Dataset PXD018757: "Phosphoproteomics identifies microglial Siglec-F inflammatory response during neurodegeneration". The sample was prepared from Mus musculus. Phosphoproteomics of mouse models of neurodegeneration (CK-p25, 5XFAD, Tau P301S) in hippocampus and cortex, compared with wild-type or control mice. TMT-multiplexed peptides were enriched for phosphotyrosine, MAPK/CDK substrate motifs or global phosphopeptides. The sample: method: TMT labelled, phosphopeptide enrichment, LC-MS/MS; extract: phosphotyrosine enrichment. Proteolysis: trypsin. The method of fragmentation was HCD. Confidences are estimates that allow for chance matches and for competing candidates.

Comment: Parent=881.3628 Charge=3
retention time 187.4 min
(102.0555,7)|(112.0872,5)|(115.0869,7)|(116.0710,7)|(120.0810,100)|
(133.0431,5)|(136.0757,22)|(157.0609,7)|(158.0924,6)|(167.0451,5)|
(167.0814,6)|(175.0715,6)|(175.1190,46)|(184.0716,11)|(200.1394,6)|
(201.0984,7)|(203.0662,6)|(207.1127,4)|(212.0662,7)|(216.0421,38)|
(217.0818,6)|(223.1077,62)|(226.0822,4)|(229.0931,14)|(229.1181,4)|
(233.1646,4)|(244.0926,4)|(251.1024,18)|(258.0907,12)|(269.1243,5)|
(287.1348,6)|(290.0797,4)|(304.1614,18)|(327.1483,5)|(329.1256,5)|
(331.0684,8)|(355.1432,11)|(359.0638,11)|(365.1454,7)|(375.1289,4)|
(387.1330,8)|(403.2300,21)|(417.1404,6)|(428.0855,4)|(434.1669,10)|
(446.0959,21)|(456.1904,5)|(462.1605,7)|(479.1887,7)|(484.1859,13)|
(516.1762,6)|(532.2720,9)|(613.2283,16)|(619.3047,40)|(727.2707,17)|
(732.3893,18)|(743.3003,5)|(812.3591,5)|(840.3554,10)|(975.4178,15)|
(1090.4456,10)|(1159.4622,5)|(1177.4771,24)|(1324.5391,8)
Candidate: SYNNPPC(cam)EENLFSDY(ph)ISEVER (confidence 99%)
Modifications: carbamidomethylation on C7 and phosphorylation on Y15
Matched intensity: 85%
Protein: Glutamate receptor ionotropic, NMDA 2B (Grin2b, Q01097)
Location: 948-968
Order not fixed by the main ion series: S1-Y2, P5-L11
Assignments: 175.1190 -> y1 +R | 304.1614 -> y2 +E | 403.2300 -> y3 +V | 532.2720 -> y4 +E | 619.3047 -> y5 +S | 732.3893 -> y6 +I | 975.4178 -> y7 +Y(ph) | 1090.4456 -> y8 +D | 1177.4771 -> y9 +S | 1324.5391 -> y10 +F | 251.1024 -> b2 +SY | 365.1454 -> b3 +N | 479.1887 -> b4 +N | 158.0924 -> y1-NH3 | 287.1348 -> y2-NH3 | 1159.4622 -> y9-H2O | 462.1605 -> b4-NH3 | 223.1077 -> a2 | 175.0715 -> internal SD-CO | 201.0984 -> internal NN-CO | 203.0662 -> internal SD | 217.0818 -> internal SE | 226.0822 -> internal EN-H2O | 229.0931 -> internal NN | 229.1181 -> internal EV | 244.0926 -> internal EN | 258.0907 -> internal PC(cam) | 290.0797 -> internal C(cam)E | 331.0684 -> internal DY(ph)-CO | 355.1432 -> internal PPC(cam) | 359.0638 -> internal DY(ph) | 387.1330 -> internal PC(cam)E | 428.0855 -> internal SDY(ph)-H2O | 446.0959 -> internal SDY(ph) | 484.1859 -> internal PPC(cam)E | 516.1762 -> internal PC(cam)EE | 613.2283 -> internal PPC(cam)EE | 727.2707 -> internal PPC(cam)EEN | 743.3003 -> internal PC(cam)EENL | 102.0555 -> imm(E) | 112.0872 -> imm(R-NH3) | 120.0810 -> imm(F) | 133.0431 -> imm(C(cam)) | 136.0757 -> imm(Y) | 216.0421 -> imm(Y(ph))